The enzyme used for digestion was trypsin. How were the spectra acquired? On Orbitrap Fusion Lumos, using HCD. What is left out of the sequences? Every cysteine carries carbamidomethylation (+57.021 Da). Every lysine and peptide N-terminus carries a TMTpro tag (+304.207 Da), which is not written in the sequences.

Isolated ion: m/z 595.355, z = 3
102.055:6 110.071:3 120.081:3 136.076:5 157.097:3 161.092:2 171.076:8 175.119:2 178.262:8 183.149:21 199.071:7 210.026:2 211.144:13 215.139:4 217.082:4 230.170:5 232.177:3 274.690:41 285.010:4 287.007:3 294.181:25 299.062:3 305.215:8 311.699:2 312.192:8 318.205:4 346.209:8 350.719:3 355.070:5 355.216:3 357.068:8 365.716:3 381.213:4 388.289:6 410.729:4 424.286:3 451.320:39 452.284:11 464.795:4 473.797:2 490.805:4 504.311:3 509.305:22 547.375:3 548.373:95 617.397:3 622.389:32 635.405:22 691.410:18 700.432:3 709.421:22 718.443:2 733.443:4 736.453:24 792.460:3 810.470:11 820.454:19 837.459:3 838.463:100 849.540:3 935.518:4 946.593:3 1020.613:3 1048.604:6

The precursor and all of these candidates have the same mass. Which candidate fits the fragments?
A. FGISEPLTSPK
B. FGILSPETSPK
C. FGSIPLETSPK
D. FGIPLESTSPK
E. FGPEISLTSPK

FGISEPLTSPK, candidate A. The counts of b and y ions that match are 16 for A, 10 for B, 10 for C, 10 for D and 11 for E.

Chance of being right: 99%
Annotation: [(102.055, "E immonium"), (120.081, "F immonium"), (183.149, "PL-CO internal"), (199.071, "SE-H2O internal"), (211.144, "PL internal"), (215.139, "LT internal"), (217.082, "SE internal"), (274.690, "y(2)²⁺"), (294.181, "PLT-H2O internal"), (305.215, "whole tag"), (312.192, "PLT internal"), (318.205, "y(3)²⁺"), (424.286, "a(1)"), (451.320, "y(1)"), (452.284, "b(1)"), (464.795, "y(6)-H2O²⁺"), (473.797, "y(6)²⁺"), (509.305, "b(2)"), (548.373, "y(2)"), (617.397, "y(3)-H2O"), (622.389, "b(3)"), (635.405, "y(3)"), (691.410, "b(4)-H2O"), (709.421, "b(4)"), (718.443, "y(4)-H2O"), (736.453, "y(4)"), (810.470, "a(5)"), (820.454, "b(5)-H2O"), (838.463, "b(5)"), (849.540, "y(5)"), (935.518, "b(6)"), (946.593, "y(6)"), (1048.604, "b(7)")]